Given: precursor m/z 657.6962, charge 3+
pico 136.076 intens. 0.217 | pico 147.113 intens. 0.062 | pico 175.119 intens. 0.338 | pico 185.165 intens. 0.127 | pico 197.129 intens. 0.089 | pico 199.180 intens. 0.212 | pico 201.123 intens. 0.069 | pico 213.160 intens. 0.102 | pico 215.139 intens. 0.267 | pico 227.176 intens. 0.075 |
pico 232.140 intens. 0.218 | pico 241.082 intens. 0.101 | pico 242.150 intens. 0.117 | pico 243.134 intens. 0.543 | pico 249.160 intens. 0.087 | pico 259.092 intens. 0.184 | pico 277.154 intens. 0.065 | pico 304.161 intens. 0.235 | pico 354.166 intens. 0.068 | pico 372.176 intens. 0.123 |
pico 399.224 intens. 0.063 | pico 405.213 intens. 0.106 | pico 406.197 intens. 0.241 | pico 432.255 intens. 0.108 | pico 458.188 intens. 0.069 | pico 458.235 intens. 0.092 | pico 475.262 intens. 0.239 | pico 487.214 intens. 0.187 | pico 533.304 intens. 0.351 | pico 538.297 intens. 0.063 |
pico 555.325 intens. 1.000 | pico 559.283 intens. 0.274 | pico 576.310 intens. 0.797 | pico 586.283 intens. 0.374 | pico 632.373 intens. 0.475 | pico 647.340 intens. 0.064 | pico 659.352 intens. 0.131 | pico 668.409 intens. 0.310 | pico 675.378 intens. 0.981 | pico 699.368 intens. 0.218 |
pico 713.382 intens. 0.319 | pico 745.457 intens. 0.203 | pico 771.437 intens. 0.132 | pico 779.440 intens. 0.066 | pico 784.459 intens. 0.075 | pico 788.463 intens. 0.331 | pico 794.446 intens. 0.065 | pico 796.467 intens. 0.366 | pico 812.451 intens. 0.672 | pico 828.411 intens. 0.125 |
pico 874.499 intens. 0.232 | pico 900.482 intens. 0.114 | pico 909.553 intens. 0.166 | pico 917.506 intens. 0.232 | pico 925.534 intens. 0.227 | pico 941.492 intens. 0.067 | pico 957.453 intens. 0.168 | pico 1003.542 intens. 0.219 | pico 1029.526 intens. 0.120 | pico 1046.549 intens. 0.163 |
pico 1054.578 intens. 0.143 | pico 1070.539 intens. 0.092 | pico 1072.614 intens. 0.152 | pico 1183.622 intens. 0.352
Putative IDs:
  LIKGDGEVLEEIVTK(+43.01)ER (confidence 90%)
Formula: C85H147N23O30 | Monoisotopic mass: 1970.0684 Da | Error: -0.8 ppm | Share of listed intensity explained: 55% | Bond coverage: 11 of 16 | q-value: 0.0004 | Source protein: ADP-ribosylation factor-like protein 6-interacting protein 4 (ARL6IP4, Q66PJ3) | Taxon: Homo sapiens | Precursor neutral mass: 1970.067 Da
Peak labels:
m/z 675.38: y(5)
m/z 576.31: y(4)
m/z 812.45: b(8)
m/z 243.13: internal-LE
m/z 1183.62: b(11)
m/z 175.12: y(1)
m/z 788.46: y(6)
m/z 713.38: b(7)
m/z 559.28: y(4)-NH3
m/z 215.14: internal-LE-CO
m/z 475.26: y(3)
m/z 304.16: y(2)
m/z 917.51: y(7)
m/z 925.53: b(9)
m/z 199.18: a(2)
m/z 259.09: internal-EE
m/z 1046.55: y(8)
m/z 1054.58: b(10)
m/z 771.44: y(6)-NH3
m/z 185.17: internal-VL-CO
m/z 372.18: internal-LEE
m/z 1029.53: y(8)-NH3
m/z 900.48: y(7)-NH3
m/z 213.16: internal-VL
m/z 241.08: internal-EE-H2O
m/z 458.24: y(3)-NH3
m/z 784.46: a(8)
m/z 227.18: b(2)
m/z 201.12: internal-VT
m/z 354.17: internal-LEE-H2O
m/z 794.45: b(8)-H2O
m/z 399.22: internal-GEVL

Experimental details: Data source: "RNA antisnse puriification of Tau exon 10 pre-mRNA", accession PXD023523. The sample is from Homo sapiens. Sample conditions: strain: SH-SY5Y; material: cells; genotype: stably expressing Tau minigene; treatment: Tau minigene pre-mRNA probe pull-down; extract: RNA antisense purification after UV crosslinking. Enzymatic digestion was performed using trypsin. Setup: Q Exactive HF, HCD.